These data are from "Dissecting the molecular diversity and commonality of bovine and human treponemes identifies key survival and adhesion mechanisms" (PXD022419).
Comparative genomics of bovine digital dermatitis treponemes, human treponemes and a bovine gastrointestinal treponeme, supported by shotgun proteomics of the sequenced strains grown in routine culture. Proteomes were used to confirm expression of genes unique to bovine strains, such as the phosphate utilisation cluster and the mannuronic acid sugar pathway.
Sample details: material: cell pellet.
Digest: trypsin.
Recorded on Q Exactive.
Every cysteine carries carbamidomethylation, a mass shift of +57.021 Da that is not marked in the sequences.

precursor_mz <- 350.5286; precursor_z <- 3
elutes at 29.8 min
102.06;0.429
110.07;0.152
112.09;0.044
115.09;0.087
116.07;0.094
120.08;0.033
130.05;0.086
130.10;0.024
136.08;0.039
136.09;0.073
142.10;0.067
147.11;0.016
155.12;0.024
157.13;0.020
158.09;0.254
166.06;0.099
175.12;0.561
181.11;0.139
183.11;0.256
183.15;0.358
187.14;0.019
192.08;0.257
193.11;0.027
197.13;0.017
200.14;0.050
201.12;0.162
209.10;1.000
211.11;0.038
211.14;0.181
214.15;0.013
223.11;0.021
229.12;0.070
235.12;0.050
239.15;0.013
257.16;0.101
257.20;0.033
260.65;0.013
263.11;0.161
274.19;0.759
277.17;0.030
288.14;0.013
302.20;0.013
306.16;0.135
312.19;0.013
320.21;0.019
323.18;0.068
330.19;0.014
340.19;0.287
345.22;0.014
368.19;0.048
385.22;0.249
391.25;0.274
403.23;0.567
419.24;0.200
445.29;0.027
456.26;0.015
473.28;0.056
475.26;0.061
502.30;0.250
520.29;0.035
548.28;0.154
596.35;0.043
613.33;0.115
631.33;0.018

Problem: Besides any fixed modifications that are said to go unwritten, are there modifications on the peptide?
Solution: Negative.

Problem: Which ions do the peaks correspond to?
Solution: 175.12 [y1+] | 274.19 [y2+] | 403.23 [y3+] | 502.30 [y4+] | 631.33 [y5+] | 209.10 [b2+] | 306.16 [b3+] | 419.24 [b4+] | 548.28 [b5+] | 158.09 [y1-NH3+] | 257.16 [y2-NH3+] | 385.22 [y3-H2O+] | 193.11 [y3-H2O++] | 613.33 [y5-H2O+] | 288.14 [b3-H2O+] | 181.11 [a2+] | 391.25 [a4+] | 520.29 [a5+] | 183.15 [int(PI-CO)] | 201.12 [int(EV-CO)] | 211.11 [int(EV-H2O)] | 211.14 [int(PI)] | 229.12 [int(EV)] | 235.12 [int(HP)] | 340.19 [int(PIE)] | 102.06 [Imm-E] | 110.07 [Imm-H] | 112.09 [Imm-R-NH3]

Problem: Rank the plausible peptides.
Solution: AHPIEVEVR
Est. probability: 99%

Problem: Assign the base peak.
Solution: That peak, m/z 209.10, is b2+: the first 2 residues (AH), charge 1+.